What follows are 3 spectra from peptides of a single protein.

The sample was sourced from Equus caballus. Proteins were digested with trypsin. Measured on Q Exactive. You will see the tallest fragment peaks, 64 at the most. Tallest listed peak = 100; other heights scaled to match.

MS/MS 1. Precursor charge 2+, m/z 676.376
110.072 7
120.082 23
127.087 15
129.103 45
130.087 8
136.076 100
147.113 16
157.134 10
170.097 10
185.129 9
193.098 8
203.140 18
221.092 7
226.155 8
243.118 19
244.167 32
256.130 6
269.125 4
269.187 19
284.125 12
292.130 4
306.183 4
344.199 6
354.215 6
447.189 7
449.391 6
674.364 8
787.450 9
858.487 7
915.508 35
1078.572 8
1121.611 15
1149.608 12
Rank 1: RPYSVAIAGYALA - confident
Interpreted peaks:
203.140: y2
674.364: b6
787.450: b7
858.487: b8
915.508: b9
1078.572: b10
1149.608: b11
185.129: y2-H2O
1121.611: a11
292.130: int(AGY)
136.076: Y immonium

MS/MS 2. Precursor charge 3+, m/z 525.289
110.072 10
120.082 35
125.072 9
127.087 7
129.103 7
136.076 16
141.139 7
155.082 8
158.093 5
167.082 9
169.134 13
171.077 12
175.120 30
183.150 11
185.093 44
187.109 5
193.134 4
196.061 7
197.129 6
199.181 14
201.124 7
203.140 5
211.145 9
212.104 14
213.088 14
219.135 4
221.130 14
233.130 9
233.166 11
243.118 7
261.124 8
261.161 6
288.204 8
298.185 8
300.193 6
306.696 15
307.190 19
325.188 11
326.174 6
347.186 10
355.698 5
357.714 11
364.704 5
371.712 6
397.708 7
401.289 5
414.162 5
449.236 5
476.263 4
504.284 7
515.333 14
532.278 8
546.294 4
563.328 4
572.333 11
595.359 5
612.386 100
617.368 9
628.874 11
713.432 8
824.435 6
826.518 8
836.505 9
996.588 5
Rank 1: GDPLFSMITPNILR - confident
Interpreted peaks:
175.120: y1
288.204: y2
401.289: y3
515.333: y4
612.386: y5
306.696: y5++
713.432: y6
826.518: y7
158.093: y1-NH3
595.359: y5-NH3
298.185: y5-NH3++
325.188: int(PNI)
326.174: int(DPL)
120.082: F immonium

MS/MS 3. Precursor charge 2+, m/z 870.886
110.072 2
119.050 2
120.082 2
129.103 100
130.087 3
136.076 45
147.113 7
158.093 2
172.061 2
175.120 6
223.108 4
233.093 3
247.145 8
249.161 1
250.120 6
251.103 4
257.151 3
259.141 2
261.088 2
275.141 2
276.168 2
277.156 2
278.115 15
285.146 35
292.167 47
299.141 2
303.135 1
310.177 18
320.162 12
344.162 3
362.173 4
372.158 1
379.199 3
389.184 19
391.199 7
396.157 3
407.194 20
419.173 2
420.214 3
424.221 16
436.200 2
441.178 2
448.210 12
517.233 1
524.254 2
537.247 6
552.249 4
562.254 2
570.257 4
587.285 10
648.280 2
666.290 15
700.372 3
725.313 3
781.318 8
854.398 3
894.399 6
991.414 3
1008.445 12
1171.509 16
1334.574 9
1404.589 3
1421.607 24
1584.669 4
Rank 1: (cam)-VYSYYNLDETC(cam)TR - probable
Interpreted peaks:
175.120: y1
276.168: y2
436.200: y3
537.247: y4
666.290: y5
781.318: y6
894.399: y7
1008.445: y8
1171.509: y9
1334.574: y10
1421.607: y11
1584.669: y12
320.162: b2
407.194: b3
570.257: b4
158.093: y1-NH3
259.141: y2-NH3
419.173: y3-NH3
648.280: y5-H2O
991.414: y8-NH3
1404.589: y11-NH3
389.184: b3-H2O
552.249: b4-H2O
129.103: a1
292.167: a2
379.199: a3
223.108: int(YS-CO)
233.093: int(YS-H2O)
250.120: int(YN-CO)
251.103: int(YS)
278.115: int(YN)
391.199: int(YNL)
441.178: int(YYN)
136.076: Y immonium

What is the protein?
Complement C3 (C3, A0A9L0RG95).